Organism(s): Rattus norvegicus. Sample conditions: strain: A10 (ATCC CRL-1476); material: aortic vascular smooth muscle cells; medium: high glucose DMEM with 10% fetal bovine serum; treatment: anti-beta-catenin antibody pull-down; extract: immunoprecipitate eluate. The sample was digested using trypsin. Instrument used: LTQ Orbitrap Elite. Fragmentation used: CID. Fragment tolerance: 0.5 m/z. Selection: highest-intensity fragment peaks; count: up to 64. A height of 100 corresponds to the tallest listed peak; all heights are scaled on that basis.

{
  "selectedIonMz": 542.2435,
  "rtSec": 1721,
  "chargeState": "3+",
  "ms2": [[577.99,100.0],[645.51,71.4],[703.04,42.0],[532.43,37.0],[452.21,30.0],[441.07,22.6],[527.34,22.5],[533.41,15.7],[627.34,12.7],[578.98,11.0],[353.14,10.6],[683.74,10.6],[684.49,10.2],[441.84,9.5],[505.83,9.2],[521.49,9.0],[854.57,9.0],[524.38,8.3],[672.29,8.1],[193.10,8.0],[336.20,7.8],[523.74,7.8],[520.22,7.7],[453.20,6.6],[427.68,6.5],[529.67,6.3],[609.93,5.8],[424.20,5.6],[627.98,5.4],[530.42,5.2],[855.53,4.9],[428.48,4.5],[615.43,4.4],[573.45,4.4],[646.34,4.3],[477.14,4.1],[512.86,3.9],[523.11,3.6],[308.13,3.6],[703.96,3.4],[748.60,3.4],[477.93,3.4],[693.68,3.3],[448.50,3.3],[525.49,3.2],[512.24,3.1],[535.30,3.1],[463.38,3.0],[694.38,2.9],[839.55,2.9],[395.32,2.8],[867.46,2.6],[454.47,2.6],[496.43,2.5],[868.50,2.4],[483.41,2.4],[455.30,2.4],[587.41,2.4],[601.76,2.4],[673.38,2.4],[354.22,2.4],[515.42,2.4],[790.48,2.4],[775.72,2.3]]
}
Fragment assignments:
- y4, 452.21
- y6, 672.29
- y10++, 523.74
- y11++, 601.76
- y12++, 645.51
- y13++, 703.04
- b2, 336.20
- b7, 790.48
- b9++, 505.83
- a1, 193.10
- y4 M+1, 453.20
- y6 M+1, 673.38
Sequence: (+57.02)-YDSRPGGYGYGYGR [0.85] / another sequence or form [0.15]
PTMs: carbamidomethylation on the N-terminus | Formula: C72H97N21O23 | Theoretical neutral mass: 1623.7066 Da | Precursor mass error: +1.3 ppm | Intensity explained: 31% | Backbone bonds with an ion: 8 of 13 | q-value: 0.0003 | Protein: RNA-binding protein 3 (Rbm3, Q925G0) | Protein positions: 117-130 | Species: Rattus norvegicus | Order not fixed by the main ion series: P5-G7, G11-R14